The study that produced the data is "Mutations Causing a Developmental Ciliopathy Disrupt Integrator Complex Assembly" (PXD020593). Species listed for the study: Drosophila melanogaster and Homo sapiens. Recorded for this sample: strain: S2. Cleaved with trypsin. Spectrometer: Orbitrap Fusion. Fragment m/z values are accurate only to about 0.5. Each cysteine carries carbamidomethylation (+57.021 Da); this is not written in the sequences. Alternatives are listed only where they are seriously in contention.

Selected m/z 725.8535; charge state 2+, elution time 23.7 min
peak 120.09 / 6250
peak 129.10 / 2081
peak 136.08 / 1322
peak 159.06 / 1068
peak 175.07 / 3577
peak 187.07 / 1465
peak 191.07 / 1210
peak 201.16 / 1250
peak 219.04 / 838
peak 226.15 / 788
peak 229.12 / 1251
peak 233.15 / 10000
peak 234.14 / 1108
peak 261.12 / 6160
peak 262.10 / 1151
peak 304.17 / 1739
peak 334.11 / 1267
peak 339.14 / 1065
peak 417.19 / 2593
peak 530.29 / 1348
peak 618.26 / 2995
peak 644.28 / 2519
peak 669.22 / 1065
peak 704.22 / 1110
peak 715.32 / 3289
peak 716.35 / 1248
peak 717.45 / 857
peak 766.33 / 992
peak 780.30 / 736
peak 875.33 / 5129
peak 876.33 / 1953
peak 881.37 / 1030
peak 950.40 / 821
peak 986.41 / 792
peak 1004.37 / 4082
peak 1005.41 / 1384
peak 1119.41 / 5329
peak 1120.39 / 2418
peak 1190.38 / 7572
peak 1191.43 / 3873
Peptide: IFADECANILER (high)
Modifications: only the fixed ones
Elemental formula: C62H99N17O21S
Measured neutral mass: 1449.692 Da
Stretches of unproven order: L10-E11
Ions assigned:
- 233.15: a2
- 1190.38: y10
- 120.09: F immonium
- 261.12: b2
- 1119.41: y9
- 875.33: y7
- 1004.37: y8
- 1191.43: y10 13C
- 175.07: y1
- 715.32: y6
- 417.19: y3
- 644.28: y5
- 1120.39: y9 13C
- 876.33: y7 13C
- 304.17: a3 or y2
- 1005.41: y8 13C
- 530.29: y4
- 716.35: y6 13C
- 669.22: y11++
- 986.41: y8-H2O